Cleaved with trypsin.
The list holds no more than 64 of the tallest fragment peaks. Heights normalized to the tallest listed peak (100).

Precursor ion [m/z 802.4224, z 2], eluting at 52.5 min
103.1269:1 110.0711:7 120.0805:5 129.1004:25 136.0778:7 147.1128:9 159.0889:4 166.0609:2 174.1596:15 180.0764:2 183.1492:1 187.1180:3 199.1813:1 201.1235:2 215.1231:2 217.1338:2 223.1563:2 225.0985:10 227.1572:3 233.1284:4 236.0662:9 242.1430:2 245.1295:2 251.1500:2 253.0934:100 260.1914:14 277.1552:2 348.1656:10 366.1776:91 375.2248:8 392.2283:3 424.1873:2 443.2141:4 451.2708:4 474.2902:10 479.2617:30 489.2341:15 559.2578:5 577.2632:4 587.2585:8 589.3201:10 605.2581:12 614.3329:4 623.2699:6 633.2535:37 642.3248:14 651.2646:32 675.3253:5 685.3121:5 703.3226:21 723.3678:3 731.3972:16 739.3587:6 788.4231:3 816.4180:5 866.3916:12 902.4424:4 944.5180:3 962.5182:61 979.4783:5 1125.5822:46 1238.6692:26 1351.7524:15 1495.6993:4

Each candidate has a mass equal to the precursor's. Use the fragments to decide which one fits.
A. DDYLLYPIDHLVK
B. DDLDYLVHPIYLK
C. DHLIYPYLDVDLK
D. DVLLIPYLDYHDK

C fits best.

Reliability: 99%
Peak annotations: H immonium at 110.07, Y immonium at 136.08, y1 at 147.11, internal HL-CO at 223.16, a2 at 225.10, internal HL at 251.15, b2 at 253.09, internal IY at 277.16, b3-H2O at 348.17, b3 at 366.18, y3 at 375.22, internal YPY at 424.19, internal LDVD at 443.21, y4 at 474.29, b4 at 479.26, internal PYLD at 489.23, y5 at 589.32, a5 at 614.33, b5 at 642.32, b7 at 902.44, y8-H2O at 944.52, y8 at 962.52, y9 at 1125.58, y10 at 1238.67, y11 at 1351.75